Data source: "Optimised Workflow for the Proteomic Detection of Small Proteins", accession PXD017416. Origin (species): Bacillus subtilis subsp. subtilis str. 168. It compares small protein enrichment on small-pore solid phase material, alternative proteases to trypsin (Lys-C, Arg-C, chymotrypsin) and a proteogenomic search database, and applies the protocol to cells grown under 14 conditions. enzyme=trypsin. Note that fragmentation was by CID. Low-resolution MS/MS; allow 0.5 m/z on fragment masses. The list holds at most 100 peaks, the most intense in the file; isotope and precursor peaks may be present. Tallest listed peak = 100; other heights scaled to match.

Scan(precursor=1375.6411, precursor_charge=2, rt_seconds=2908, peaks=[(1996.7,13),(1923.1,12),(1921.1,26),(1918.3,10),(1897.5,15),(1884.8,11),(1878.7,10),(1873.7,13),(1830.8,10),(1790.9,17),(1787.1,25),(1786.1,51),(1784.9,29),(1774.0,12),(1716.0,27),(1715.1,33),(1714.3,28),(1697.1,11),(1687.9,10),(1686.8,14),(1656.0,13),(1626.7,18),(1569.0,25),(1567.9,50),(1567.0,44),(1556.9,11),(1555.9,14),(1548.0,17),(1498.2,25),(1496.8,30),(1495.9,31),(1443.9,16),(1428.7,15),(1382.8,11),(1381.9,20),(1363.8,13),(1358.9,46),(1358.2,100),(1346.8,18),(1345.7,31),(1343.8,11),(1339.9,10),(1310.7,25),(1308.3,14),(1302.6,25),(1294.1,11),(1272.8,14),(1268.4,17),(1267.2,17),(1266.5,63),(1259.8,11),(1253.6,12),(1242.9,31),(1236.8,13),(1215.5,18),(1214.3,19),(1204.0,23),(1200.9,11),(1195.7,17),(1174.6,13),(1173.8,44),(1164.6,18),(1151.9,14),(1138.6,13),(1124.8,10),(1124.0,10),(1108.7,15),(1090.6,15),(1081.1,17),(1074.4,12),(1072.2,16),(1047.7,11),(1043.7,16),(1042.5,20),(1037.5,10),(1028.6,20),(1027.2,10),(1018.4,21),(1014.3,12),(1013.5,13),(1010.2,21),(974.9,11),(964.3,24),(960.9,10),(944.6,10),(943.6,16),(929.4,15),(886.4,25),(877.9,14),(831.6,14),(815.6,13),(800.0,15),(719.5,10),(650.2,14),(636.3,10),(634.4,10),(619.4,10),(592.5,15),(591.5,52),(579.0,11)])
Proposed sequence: SMWEGASSEAFADQYEQ[+0.9840]LKPSFIK
How sure: 0.65
Lower-ranked matches: SMWEGASSEAFADQ[+0.9840]YEQLKPSFIK, 0.20
The peaks do not settle the modification site.
Protein: Protein YukE (yukE, C0SP85) | Location: 42-65 | Observed mass: 2749.268 Da
Matched peaks under the best match: 719.5 = y6, 1090.6 = y9, 1381.9 = y11, 1567.9 = y13, 1715.1 = y14, 1786.1 = y15, 1173.8 = y21 2+, 1266.5 = y22 2+, 1697.1 = y14-H2O, 1018.4 = b10-H2O, 634.4 = a6, 591.5 = y5 or b5, 1236.8 = y10-NH3 or b12-H2O, 1382.8 = y11 M+1, 1569.0 = y13 M+1, 1716.0 = y14 M+1, 1787.1 = y15 M+1